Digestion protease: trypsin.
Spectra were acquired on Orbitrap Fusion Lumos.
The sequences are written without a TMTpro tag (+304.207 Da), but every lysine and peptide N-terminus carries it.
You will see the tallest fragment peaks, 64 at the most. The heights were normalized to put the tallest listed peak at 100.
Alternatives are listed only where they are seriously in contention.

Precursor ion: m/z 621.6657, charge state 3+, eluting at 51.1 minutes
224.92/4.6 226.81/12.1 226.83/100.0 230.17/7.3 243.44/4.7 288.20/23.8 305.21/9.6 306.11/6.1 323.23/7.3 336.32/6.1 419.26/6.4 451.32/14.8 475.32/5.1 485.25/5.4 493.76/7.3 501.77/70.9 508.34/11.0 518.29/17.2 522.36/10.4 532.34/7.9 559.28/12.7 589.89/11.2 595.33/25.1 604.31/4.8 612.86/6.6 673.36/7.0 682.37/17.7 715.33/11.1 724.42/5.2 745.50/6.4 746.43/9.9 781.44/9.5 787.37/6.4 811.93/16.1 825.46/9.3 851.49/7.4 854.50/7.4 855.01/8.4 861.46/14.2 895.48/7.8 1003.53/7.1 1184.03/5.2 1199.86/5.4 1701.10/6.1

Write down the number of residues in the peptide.
13 residues long.

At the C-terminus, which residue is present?
Arginine [R].

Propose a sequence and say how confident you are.
NLVDN(deam)NRVDTEIR - high

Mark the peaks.
y8++ (501.77) | y2+ (288.20) | y4+ (518.29) | b5+ (861.46) | y9++ (559.28) | b4+ (746.43) | cleaved tag (305.21) | b2+ (532.34) | b9++ (673.36) | b1+ (419.26) | int(N(deam)NRV) (485.25)

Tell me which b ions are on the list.
b1, b2, b4, b5 and b9.

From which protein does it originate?
Polyketide cyclase (Bd3652, Q6MHA0), residues 97 to 109.

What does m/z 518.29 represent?
Peak at m/z 518.29, assigned y4+: the last 4 residues (TEIR), charge 1+.